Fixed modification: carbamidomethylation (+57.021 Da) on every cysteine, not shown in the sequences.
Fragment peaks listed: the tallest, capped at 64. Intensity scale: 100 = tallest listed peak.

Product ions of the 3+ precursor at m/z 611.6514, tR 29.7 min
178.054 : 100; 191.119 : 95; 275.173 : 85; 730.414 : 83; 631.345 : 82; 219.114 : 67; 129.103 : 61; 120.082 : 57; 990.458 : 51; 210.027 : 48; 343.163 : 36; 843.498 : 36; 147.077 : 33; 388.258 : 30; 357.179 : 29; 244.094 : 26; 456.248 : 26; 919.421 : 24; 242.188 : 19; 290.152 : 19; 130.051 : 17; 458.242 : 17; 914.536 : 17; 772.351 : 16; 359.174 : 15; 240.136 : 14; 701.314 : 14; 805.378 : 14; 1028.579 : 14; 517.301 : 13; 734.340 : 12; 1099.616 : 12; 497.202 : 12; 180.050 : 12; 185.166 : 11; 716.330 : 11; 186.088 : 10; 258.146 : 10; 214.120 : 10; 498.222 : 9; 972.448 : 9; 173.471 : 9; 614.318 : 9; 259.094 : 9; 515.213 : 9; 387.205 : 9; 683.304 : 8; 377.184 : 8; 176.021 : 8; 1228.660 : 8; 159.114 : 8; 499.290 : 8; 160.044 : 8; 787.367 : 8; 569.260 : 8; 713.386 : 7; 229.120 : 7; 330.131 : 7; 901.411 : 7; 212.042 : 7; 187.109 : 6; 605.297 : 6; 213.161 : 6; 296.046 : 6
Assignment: AFASVEEANALVNEIKQ, 99%
Modified residues: none; Formula: C80H129N21O28; Theoretical neutral mass: 1831.9316 Da; Error: +0.4 ppm; Intensity explained: 75%; Cleavages seen: 14 of 16; Protein match: Uncharacterized protein (KsCSTR_14590, Q1Q1C8); Protein positions: 62-78; Organism: Kuenenia stuttgartiensis; Observed mass: 1831.932 Da; Cleavage: one end was not made by the enzyme; Order not shown by the fragments: A1-F2, V5-E6
Fragment ions: 120.082: imm(F), 130.051: y1-NH3, 147.077: y1, 159.114: internal-SV-CO, 185.166: internal-LV-CO, 186.088: internal-AN, 187.109: internal-SV, 191.119: a2, 213.161: internal-LV, 214.120: internal-VN, 219.114: b2, 229.120: internal-VE, 242.188: internal-IK, 244.094: internal-NE, 258.146: y2-NH3, 259.094: internal-EE, 275.173: y2, 290.152: b3, 330.131: internal-EEA, 343.163: internal-VNE, 357.179: internal-NEI, 359.174: b4-H2O, 377.184: b4, 388.258: y3, 456.248: internal-LVNE, 458.242: b5-H2O, 499.290: y4-H2O, 517.301: y4, 605.297: b6, 614.318: y5-NH3, 631.345: y5, 713.386: y6-NH3, 716.330: b7-H2O, 730.414: y6, 734.340: b7, 787.367: b8-H2O, 805.378: b8, 843.498: y7, 901.411: b9-H2O, 914.536: y8, 919.421: b9, 972.448: b10-H2O, 990.458: b10, 1028.579: y9, 1099.616: y10, 1228.660: y11

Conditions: The sample comes from Candidatus Kuenenia stuttgartensis. Recorded for this sample: run type: fraction series; strain: CSTR1; material: cell extract; extract: size exclusion fraction F3 (0.5 mL); fraction: F3. Proteolysis: trypsin. Precursors were fragmented using HCD; instrument: Orbitrap Fusion.